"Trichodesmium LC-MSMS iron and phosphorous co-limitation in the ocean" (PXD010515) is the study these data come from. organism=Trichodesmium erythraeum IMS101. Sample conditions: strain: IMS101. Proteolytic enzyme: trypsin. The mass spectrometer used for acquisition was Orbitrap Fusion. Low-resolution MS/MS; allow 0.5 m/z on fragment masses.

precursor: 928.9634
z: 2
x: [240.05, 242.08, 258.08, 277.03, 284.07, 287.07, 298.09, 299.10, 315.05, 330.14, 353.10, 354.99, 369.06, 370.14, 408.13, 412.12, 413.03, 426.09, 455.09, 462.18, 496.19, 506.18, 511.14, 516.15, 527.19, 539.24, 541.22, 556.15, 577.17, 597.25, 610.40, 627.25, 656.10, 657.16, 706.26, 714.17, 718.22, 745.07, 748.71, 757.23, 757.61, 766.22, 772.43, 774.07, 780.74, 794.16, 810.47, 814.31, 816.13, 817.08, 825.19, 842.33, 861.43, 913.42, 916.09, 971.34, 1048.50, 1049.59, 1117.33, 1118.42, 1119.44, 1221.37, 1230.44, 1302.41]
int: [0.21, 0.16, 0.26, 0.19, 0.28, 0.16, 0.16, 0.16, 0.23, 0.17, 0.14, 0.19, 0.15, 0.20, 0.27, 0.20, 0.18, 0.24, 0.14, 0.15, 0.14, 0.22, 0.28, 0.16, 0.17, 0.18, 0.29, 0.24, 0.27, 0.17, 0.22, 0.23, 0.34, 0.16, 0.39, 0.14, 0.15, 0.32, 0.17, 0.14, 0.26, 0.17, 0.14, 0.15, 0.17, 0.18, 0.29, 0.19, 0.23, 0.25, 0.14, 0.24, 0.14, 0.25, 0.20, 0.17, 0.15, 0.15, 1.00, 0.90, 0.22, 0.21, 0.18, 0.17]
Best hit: SGLQGIAIPWQEDWEK [90%]
Molecular formula: C85H125N21O26
Calculated monoisotopic mass: 1855.9105 Da
Intensity explained: 24%
Source protein: Cryptochrome DASH (Tery_4538, Q10W56)
Position in protein: 309-324
Protein's organism: Trichodesmium erythraeum
Order not fixed by the main ion series: S1-L3, Q4-I6, P9-Q11, W14-K16
Peak identities: 462.18 -> y3 +WEK; 577.17 -> y4 +D; 706.26 -> y5 +E; 1117.33 -> y8 +PWQ; 1230.44 -> y9 +I; 258.08 -> b3 +SGL; 556.15 -> b6 +QGI; 627.25 -> b7 +A; 240.05 -> b3-H2O; 369.06 -> b4-NH3; 426.09 -> b5-NH3; 539.24 -> b6-NH3